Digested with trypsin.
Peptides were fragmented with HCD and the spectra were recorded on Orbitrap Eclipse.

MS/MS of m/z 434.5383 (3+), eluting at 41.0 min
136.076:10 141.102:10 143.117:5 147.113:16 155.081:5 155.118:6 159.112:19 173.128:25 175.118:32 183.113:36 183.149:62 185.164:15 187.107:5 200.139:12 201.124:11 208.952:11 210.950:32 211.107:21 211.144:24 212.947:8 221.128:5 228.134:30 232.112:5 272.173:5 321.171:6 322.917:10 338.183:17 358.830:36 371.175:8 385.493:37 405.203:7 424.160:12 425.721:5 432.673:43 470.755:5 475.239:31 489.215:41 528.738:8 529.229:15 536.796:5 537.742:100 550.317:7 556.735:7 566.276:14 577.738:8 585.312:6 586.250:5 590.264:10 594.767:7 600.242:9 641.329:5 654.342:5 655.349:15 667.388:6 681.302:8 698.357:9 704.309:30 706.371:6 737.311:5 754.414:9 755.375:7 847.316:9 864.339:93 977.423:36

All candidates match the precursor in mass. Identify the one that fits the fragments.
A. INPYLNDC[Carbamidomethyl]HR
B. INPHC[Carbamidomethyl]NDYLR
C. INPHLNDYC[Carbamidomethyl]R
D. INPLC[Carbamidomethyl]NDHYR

Final answer: D, INPLC[Carbamidomethyl]NDHYR.

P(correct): 99%
Interpreted peaks: 537.742 y(8)^2; 864.339 y(6); 183.149 internal PL-CO; 432.673 y(6)^2; 489.215 y(7)^2; 358.830 y(8)^3; 977.423 y(7); 175.118 y(1); 475.239 y(3); 228.134 b(2); 704.309 y(5); 211.144 internal PL; 211.107 b(2)-NH3; 338.183 y(2); 529.229 y(8)-NH3^2; 424.160 y(6)-NH3^2; 200.139 a(2); 136.076 Y immonium; 590.264 y(4); 847.316 y(6)-NH3; 600.242 internal PLC[Carbamidomethyl]ND; 371.175 internal PLC[Carbamidomethyl]; 528.738 y(8)-H2O^2; 594.767 y(9)^2; 586.250 y(9)-NH3^2